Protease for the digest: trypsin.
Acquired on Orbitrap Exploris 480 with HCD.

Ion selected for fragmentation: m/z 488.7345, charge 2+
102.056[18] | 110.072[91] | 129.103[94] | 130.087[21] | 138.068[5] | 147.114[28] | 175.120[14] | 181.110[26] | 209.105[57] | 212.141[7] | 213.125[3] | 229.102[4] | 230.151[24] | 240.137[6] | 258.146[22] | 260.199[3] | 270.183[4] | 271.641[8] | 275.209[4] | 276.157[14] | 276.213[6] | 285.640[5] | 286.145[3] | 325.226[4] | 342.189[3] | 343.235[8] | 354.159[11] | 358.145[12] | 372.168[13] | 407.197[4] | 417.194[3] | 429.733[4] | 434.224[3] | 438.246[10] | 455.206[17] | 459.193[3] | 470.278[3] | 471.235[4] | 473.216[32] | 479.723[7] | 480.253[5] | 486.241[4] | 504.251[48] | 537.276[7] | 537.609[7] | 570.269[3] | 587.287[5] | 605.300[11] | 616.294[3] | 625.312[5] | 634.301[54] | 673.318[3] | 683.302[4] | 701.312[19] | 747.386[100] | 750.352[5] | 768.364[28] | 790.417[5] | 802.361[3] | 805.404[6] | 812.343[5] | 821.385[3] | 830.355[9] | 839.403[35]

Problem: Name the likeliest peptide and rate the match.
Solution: {"HAYTPMEK": 0.99}

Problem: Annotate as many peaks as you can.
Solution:
ion	m/z
y1+ +K	147.114
y2+ +E	276.157
y3+ +M	407.197
y4+ +P	504.251
y5+ +T	605.300
y6+ +Y	768.364
y7+ +A	839.403
b2+ +HA	209.105
b3+ +Y	372.168
b4+ +T	473.216
b5+ +P	570.269
b5++	285.640
b6+ +M	701.312
b7+ +E	830.355
y1-H2O+	129.103
y1-NH3+	130.087
y2-H2O+	258.146
y4-H2O+	486.241
y5-H2O+	587.287
y6-H2O+	750.352
y7-H2O+	821.385
b3-H2O+	354.159
b4-H2O+	455.206
b6-H2O+	683.302
b7-H2O+	812.343
a2+	181.110
a6+	673.318
a7+	802.361
internal-PM	229.102
internal-PME	358.145
internal-TPME	459.193
E immonium	102.056
H immonium	110.072